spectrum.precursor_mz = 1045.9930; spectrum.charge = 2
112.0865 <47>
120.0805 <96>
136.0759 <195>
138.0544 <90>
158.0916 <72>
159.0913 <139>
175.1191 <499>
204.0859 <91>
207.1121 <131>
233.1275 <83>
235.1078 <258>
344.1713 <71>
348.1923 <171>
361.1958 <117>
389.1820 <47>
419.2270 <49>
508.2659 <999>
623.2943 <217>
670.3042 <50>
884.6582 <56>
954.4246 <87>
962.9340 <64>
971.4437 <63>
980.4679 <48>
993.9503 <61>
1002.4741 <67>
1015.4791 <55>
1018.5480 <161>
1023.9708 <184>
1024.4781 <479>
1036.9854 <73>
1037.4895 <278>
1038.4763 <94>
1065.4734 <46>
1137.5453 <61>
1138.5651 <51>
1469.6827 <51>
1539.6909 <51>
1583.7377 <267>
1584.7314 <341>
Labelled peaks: {"508.2659": "y3", "175.1191": "y1", "1584.7314": "b15 M+1", "1037.4895": "parent-NH3²⁺", "1583.7377": "b15", "235.1078": "b2", "623.2943": "y4", "136.0759": "imm(Y)", "348.1923": "b3", "159.0913": "imm(W)", "207.1121": "a2", "361.1958": "y2", "120.0805": "imm(F)", "954.4246": "y7", "1036.9854": "parent-H2O²⁺", "158.0916": "y1-NH3", "344.1713": "y2-NH3", "1137.5453": "b11", "419.2270": "b4", "112.0865": "imm(R-NH3)"}
Rank 1: AYIATQGPLAETTEDFWR with a sodium ion in place of a proton (+21.982 Da) (unlocalised)
Certainty: 0.40
Neutral mass: 2089.971 Da

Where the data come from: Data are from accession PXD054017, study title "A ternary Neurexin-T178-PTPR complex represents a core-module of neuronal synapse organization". Organisms in this study: Mus musculus and Rattus norvegicus. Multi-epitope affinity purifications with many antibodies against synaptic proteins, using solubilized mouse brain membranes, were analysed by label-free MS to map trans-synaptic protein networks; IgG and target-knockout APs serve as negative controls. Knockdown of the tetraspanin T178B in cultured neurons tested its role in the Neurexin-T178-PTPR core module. The proteins were cleaved with trypsin.